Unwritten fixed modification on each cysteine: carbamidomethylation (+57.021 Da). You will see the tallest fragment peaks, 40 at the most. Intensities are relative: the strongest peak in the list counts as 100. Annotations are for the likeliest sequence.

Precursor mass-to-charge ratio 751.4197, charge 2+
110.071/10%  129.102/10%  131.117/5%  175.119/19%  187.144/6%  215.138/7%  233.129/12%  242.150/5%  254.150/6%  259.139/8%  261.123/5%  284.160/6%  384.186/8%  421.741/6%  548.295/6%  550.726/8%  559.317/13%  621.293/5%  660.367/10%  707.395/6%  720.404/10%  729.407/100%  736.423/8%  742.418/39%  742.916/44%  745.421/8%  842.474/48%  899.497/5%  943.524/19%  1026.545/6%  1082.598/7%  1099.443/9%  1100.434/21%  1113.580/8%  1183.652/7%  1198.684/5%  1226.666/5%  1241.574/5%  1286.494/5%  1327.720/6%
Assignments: 175.119 [y1], 745.421 [y7], 842.474 [y8], 421.741 [y8++], 943.524 [y9], 559.317 [b5], 660.367 [b6], 1113.580 [b11], 1226.666 [b12], 1327.720 [b13], 259.139 [y2-NH3], 1082.598 [y10-NH3], 1183.652 [y11-NH3], 284.160 [b3-H2O], 548.295 [b11-H2O++], 1198.684 [a12], 742.418 [precursor-H2O++], 742.916 [precursor-NH3++], 187.144 [int. LT-CO], 215.138 [int. LT]
Peptide candidates: {"TSLTRTPPTASLTR": "almost certain"}
Modified residues: none | Elemental formula: C63H112N20O22 | Monoisotopic mass: 1500.8260 Da | Intensity explained: 52% | Bonds covered: 6 of 13 | Precursor neutral mass: 1500.825 Da | Residues whose order the peaks leave open: T1-R5, P8-S11

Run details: Sample conditions: run type: standard. Fragmentation used: HCD. The sample consists of synthetic peptides.